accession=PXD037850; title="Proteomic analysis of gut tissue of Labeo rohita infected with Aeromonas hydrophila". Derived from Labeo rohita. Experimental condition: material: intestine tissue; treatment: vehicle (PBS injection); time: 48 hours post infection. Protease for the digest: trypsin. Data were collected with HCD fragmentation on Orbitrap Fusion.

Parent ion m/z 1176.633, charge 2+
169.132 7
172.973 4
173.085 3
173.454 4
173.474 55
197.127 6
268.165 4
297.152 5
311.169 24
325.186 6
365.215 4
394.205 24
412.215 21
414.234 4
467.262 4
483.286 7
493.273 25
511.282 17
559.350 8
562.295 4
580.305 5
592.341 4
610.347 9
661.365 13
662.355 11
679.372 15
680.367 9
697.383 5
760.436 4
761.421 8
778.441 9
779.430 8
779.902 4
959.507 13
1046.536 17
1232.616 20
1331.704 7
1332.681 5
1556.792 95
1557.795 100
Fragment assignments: 559.350: y5, 959.507: y9, 1046.536: y10 +S, 1232.616: y11 +W, 1556.792: y14 +PQV, 697.383: b7, 268.165: b3-H2O, 365.215: b4-H2O, 679.372: b7-H2O, 778.441: b8-H2O, 779.430: b8-NH3, 311.169: int PVN, 325.186: int VPQ, 412.215: int PVNT, 414.234: int VNTV, 511.282: int PVNTV, 1557.795: y14 iso1
Candidate: VSVPVNTVPQVWSPTSDIIASR
Posterior probability: 90%
Backbone bonds with an ion: 6 of 21 | Observed mass: 2351.251 Da | Order not shown by the fragments: V1-T7, P9-V11, P14-D17, I18-R22